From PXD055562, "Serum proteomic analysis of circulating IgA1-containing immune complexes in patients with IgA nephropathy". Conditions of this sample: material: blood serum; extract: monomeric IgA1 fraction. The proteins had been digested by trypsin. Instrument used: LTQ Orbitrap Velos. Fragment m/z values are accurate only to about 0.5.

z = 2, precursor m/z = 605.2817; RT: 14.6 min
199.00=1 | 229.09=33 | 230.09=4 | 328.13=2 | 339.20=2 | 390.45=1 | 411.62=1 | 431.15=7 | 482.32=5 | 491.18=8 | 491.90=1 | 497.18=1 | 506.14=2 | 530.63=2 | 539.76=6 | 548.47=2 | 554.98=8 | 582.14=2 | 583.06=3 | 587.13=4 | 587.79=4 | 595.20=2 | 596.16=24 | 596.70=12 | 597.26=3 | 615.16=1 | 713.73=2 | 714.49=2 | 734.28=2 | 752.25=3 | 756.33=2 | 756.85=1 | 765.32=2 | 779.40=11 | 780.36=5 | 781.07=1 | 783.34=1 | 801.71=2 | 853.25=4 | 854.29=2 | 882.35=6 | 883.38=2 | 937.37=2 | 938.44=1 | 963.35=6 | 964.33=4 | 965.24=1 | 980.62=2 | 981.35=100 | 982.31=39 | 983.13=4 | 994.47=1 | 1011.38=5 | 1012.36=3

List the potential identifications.
TPECPSHTQPL
Confidence in the match: 0.99

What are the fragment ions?
b9 at 981.35, b9 iso1 at 982.31, y2 at 229.09, parent-H2O 2+ at 596.16, y7 at 779.40, y10 2+ at 554.98, b9 2+ at 491.18, b4 at 431.15, b9-H2O at 963.35, y8 at 882.35, y7 iso1 at 780.36, y9 at 1011.38, b8 at 853.25, y9 iso1 at 1012.36, b7 at 752.25, b3 at 328.13, y8 iso1 at 883.38, y9 2+ at 506.14, y3-H2O at 339.20, b8 iso1 at 854.29, b6 at 615.16

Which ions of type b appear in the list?
b3, b4, b6, b7, b8 and b9.

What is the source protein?
Immunoglobulin delta heavy chain (P0DOX3), residues 287 to 297 (other genes whose proteins hold it: 1).